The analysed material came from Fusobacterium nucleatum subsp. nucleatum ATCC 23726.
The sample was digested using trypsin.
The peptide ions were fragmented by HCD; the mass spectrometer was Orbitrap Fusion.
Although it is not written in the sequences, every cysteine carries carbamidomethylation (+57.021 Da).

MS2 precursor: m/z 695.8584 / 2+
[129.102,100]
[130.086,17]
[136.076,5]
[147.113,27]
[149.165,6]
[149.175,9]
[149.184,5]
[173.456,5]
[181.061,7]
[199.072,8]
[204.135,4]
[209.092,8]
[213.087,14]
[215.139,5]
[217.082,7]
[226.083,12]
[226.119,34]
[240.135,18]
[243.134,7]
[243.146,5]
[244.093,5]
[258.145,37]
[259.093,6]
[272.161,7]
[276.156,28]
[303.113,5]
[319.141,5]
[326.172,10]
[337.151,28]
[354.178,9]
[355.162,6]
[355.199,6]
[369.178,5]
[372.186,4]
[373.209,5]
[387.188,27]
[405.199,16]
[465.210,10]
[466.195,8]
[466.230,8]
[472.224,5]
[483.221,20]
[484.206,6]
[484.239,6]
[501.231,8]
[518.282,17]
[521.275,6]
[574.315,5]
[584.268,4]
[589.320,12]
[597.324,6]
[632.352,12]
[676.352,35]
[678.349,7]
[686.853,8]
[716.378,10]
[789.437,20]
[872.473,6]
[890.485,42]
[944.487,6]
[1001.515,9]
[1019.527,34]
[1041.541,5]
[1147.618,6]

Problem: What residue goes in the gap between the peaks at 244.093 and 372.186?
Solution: Gap of 128.093 observed, consistent with residue mass 128.095 for lysine (K).

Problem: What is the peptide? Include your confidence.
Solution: ENKETLSALEEK
P(correct): 0.99
Other possibilities: none

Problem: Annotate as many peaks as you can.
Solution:
129.10 y1-H2O
130.09 y1-NH3
147.11 y1
215.14 TL internal
226.08 b2-H2O
243.13 LE internal
243.15 NK internal
244.09 b2
258.15 y2-H2O
259.09 EE internal
272.16 LSA internal
276.16 y2
354.18 b3-H2O
355.16 b3-NH3
372.19 b3
373.21 TLSA internal
387.19 y3-H2O
405.20 y3
483.22 b4-H2O
484.21 b4-NH3
501.23 b4
518.28 y4
574.32 y10++
584.27 b5-H2O
589.32 y5
676.35 y6
686.85 parent-H2O++
789.44 y7
872.47 y8-H2O
890.49 y8
1001.52 y9-H2O
1019.53 y9
1147.62 y10

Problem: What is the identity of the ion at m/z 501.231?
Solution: That peak, m/z 501.231, is b4: the first 4 residues (ENKE), charge 1+.